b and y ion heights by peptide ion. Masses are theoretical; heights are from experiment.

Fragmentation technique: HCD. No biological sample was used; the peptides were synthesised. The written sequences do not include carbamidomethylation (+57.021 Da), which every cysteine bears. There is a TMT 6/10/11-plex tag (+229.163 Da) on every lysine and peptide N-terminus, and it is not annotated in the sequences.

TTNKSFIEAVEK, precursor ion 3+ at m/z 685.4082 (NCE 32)
	(331.218 : 110) (b1)
	(376.276 : 360) (y1)
	(432.266 : 50) (b2)
	(452.287 : 150) (b4++)
	(495.803 : 260) (b5++)
	(505.318 : 430) (y2)
	(546.308 : 50) (b3)
	(569.337 : 729) (b6++)
	(604.387 : 330) (y3)
	(625.879 : 679) (b7++)
	(675.424 : 579) (y4)
	(690.400 : 999) (b8++)
	(725.919 : 689) (b9++)
	(754.958 : 60) (y9++)
	(775.453 : 450) (b10++)
	(804.466 : 490) (y5)
	(811.980 : 90) (y10++)
	(839.974 : 310) (b11++)
	(862.503 : 230) (y11++)
	(903.566 : 10) (b4)
	(917.551 : 220) (y6)
	(990.598 : 20) (b5)
	(1064.619 : 80) (y7)
	(1137.667 : 30) (b6)
	(1151.651 : 80) (y8)
	(1250.751 : 20) (b7)
	(1379.793 : 30) (b8)
	(1450.831 : 30) (b9)
	(1549.899 : 20) (b10)

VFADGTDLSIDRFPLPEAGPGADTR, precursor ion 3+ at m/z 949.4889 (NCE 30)
	(276.167 : 999) (y2)
	(329.239 : 182) (b1)
	(662.371 : 272) (b4)
	(742.386 : 272) (y14++)
	(744.363 : 91) (y8)
	(833.936 : 91) (b13++)
	(935.467 : 363) (b7)
	(939.004 : 91) (b15++)
	(956.500 : 454) (y18++)
	(970.459 : 91) (y10)
	(1052.052 : 182) (b17++)
	(1093.048 : 272) (y21++)
	(1180.596 : 91) (y12)
	(1259.614 : 182) (y24++)
	(1286.150 : 818) (b23++)
	(1363.694 : 91) (b11)

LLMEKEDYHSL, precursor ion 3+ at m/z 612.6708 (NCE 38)
	(110.071 : 400) (H immonium)
	(132.102 : 20) (y1)
	(219.134 : 40) (y2)
	(343.254 : 50) (b1)
	(356.193 : 40) (y3)
	(456.338 : 60) (b2)
	(519.256 : 10) (y4)
	(537.343 : 50) (b5++)
	(587.379 : 30) (b3)
	(601.865 : 50) (b6++)
	(659.378 : 999) (b7++)
	(716.421 : 20) (b4)
	(740.910 : 300) (b8++)
	(809.439 : 10) (b9++)

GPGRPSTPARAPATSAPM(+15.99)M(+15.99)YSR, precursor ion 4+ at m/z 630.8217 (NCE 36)
	(175.119 : 235) (y1)
	(287.192 : 59) (b1)
	(299.187 : 999) (b4++)
	(402.902 : 294) (b10+++)
	(408.673 : 118) (y6++)
	(425.214 : 59) (y3)
	(426.581 : 59) (b11+++)
	(441.266 : 118) (b3)
	(441.753 : 118) (b7++)
	(516.293 : 59) (b14+++)
	(545.304 : 118) (b15+++)
	(568.983 : 411) (b16+++)
	(601.334 : 176) (b17+++)
	(650.346 : 176) (b18+++)
	(699.357 : 59) (b19+++)
	(816.338 : 118) (y6)
	(852.971 : 118) (b16++)
	(962.456 : 118) (y18++)

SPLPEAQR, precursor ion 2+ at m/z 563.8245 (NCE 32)
	(303.178 : 20) (y2)
	(317.202 : 689) (b1)
	(374.215 : 999) (y3)
	(527.339 : 609) (b3)
	(600.310 : 220) (y5)
	(624.392 : 10) (b4)
	(713.394 : 30) (y6)
	(753.434 : 769) (b5)
	(810.447 : 829) (y7)
	(824.472 : 90) (b6)

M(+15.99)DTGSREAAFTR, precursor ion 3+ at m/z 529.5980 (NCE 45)
	(175.119 : 999) (y1)
	(276.167 : 130) (y2)
	(377.206 : 30) (b1)
	(423.235 : 240) (y3)
	(425.730 : 100) (y7++)
	(447.221 : 20) (b6++)
	(469.246 : 30) (y8++)
	(492.233 : 60) (b2)
	(494.272 : 410) (y4)
	(497.757 : 579) (y9++)
	(511.742 : 20) (b7++)
	(548.281 : 829) (y10++)
	(565.309 : 559) (y5)
	(593.280 : 20) (b3)
	(605.794 : 190) (y11++)
	(650.302 : 50) (b4)
	(656.314 : 40) (b10++)
	(694.352 : 470) (y6)
	(893.435 : 60) (b6)
	(1093.515 : 20) (b8)
	(1164.552 : 30) (b9)
	(1210.581 : 20) (y11)

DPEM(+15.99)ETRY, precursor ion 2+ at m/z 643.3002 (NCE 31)
	(182.081 : 40) (y1)
	(338.182 : 30) (y2)
	(345.197 : 999) (b1)
	(439.230 : 549) (y3)
	(442.250 : 20) (b2)
	(552.763 : 130) (b7++)
	(568.273 : 659) (y4)
	(571.292 : 240) (b3)
	(715.308 : 70) (y5)
	(718.328 : 60) (b4)
	(847.370 : 240) (b5)
	(941.403 : 579) (y7)
	(948.418 : 50) (b6)

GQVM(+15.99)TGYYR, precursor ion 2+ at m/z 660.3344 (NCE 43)
	(175.119 : 999) (y1)
	(287.192 : 396) (b1)
	(338.182 : 151) (y2)
	(415.250 : 923) (b2)
	(501.246 : 38) (y3)
	(514.319 : 547) (b3)
	(558.267 : 584) (y4)
	(659.315 : 170) (y5)
	(661.354 : 94) (b4)
	(819.423 : 57) (b6)

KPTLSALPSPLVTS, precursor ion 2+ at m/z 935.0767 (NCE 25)
	(207.098 : 20) (y2)
	(306.166 : 20) (y3)
	(516.303 : 360) (y5)
	(585.387 : 440) (b7++)
	(587.428 : 110) (b1)
	(603.335 : 10) (y6)
	(633.913 : 60) (b8++)
	(677.429 : 400) (b9++)
	(700.388 : 440) (y7)
	(725.955 : 20) (b10++)
	(782.497 : 759) (b11++)
	(813.472 : 40) (y8)
	(832.032 : 999) (b12++)
	(882.555 : 380) (b13++)
	(898.613 : 20) (b4)
	(985.645 : 20) (b5)
	(1056.682 : 60) (b6)
	(1169.766 : 360) (b7)
	(1353.851 : 80) (b9)

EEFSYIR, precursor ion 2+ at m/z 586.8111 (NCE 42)
	(175.119 : 999) (y1)
	(288.203 : 90) (y2)
	(359.213 : 240) (b1)
	(451.266 : 120) (y3)
	(488.255 : 509) (b2)
	(538.298 : 70) (y4)
	(635.324 : 440) (b3)
	(685.367 : 210) (y5)
	(722.356 : 859) (b4)
	(814.409 : 190) (y6)
	(885.419 : 320) (b5)

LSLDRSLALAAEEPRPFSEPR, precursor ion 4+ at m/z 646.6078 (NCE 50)
	(175.119 : 619) (y1)
	(272.172 : 999) (y2)
	(343.254 : 180) (b1)
	(366.687 : 10) (y6++)
	(401.214 : 10) (y3)
	(407.753 : 50) (b5++)
	(415.207 : 20) (y10+++)
	(430.286 : 180) (b2)
	(451.269 : 40) (b6++)
	(488.246 : 50) (y4)
	(493.264 : 70) (y8++)
	(507.811 : 40) (b7++)
	(543.329 : 110) (b8++)
	(599.871 : 150) (b9++)
	(635.390 : 140) (b10++)
	(658.397 : 200) (b4)
	(670.909 : 70) (b11++)
	(732.367 : 290) (y6)
	(735.430 : 60) (b12++)
	(799.951 : 20) (b13++)
	(848.478 : 10) (b14++)
	(901.530 : 20) (b6)
	(985.521 : 10) (y8)
	(1014.615 : 20) (b7)
	(1085.652 : 40) (b8)
	(1198.736 : 10) (b9)
	(1269.773 : 10) (b10)

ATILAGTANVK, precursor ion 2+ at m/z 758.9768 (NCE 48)
	(301.207 : 589) (b1)
	(376.276 : 310) (y1)
	(402.255 : 999) (b2)
	(475.344 : 120) (y2)
	(515.339 : 509) (b3)
	(589.387 : 70) (y3)
	(628.423 : 270) (b4)
	(660.424 : 50) (y4)
	(699.460 : 100) (b5)
	(756.482 : 70) (b6)
	(761.472 : 10) (y5)
	(818.493 : 40) (y6)
	(857.529 : 40) (b7)
	(889.530 : 20) (y7)
	(928.567 : 10) (b8)
	(1002.615 : 10) (y8)
	(1042.609 : 10) (b9)

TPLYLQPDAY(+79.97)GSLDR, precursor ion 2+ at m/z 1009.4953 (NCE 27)
	(175.119 : 440) (y1)
	(290.146 : 40) (y2)
	(331.218 : 999) (b1)
	(403.230 : 40) (y3)
	(490.262 : 30) (y4)
	(537.219 : 20) (y9++)
	(541.355 : 170) (b3)
	(547.283 : 70) (y5)
	(704.418 : 210) (b4)
	(790.313 : 30) (y6)
	(817.502 : 270) (b5)
	(844.390 : 260) (y14++)
	(861.350 : 440) (y7)
	(945.561 : 579) (b6)
	(1073.430 : 629) (y9)
	(1157.640 : 280) (b8)
	(1201.489 : 50) (y10)
	(1314.573 : 100) (y11)
	(1471.707 : 20) (b10)
	(1477.636 : 90) (y12)
	(1687.773 : 360) (y14)
	(1843.872 : 90) (b14)